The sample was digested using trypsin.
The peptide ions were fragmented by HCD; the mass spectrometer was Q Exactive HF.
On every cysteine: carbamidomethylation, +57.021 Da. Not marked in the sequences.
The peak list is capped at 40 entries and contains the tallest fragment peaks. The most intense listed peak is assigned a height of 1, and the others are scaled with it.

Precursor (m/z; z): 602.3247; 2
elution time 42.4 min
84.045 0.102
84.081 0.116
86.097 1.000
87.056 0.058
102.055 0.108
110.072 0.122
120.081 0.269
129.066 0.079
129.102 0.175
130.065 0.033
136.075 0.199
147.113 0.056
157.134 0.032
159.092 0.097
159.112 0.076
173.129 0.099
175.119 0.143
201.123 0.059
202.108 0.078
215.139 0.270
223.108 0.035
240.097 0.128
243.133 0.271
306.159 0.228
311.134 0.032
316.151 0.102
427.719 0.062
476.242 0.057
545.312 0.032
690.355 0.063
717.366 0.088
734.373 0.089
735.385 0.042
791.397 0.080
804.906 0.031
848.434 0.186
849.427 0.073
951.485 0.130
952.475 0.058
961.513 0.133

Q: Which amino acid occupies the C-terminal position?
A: The residue is arginine (R).

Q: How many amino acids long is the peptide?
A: 11 amino acid residues.

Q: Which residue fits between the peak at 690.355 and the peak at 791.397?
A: Taking the difference yields 101.042, in agreement with threonine (T), residue mass 101.048.

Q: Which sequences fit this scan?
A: IEIGTGVIDMR, probability 99%

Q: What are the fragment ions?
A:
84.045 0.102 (imm E-H2O)
84.081 0.116 (?)
86.097 1.000 (imm L/I)
87.056 0.058 (?)
102.055 0.108 (imm E)
110.072 0.122 (?)
120.081 0.269 (?)
129.066 0.079 (?)
129.102 0.175 (?)
130.065 0.033 (?)
136.075 0.199 (?)
147.113 0.056 (?)
157.134 0.032 (?)
159.092 0.097 (?)
159.112 0.076 (?)
173.129 0.099 (?)
175.119 0.143 (y1)
201.123 0.059 (?)
202.108 0.078 (?)
215.139 0.270 (a2)
223.108 0.035 (?)
240.097 0.128 (?)
243.133 0.271 (b2)
306.159 0.228 (y2)
311.134 0.032 (?)
316.151 0.102 (?)
427.719 0.062 (?)
476.242 0.057 (?)
545.312 0.032 (?)
690.355 0.063 (y6)
717.366 0.088 (?)
734.373 0.089 (?)
735.385 0.042 (?)
791.397 0.080 (y7)
804.906 0.031 (?)
848.434 0.186 (y8)
849.427 0.073 (?)
951.485 0.130 (?)
952.475 0.058 (?)
961.513 0.133 (y9)

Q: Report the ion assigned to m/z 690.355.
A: The m/z 690.355 peak is y6, meaning the last 6 residues (GVIDMR), charge 1+.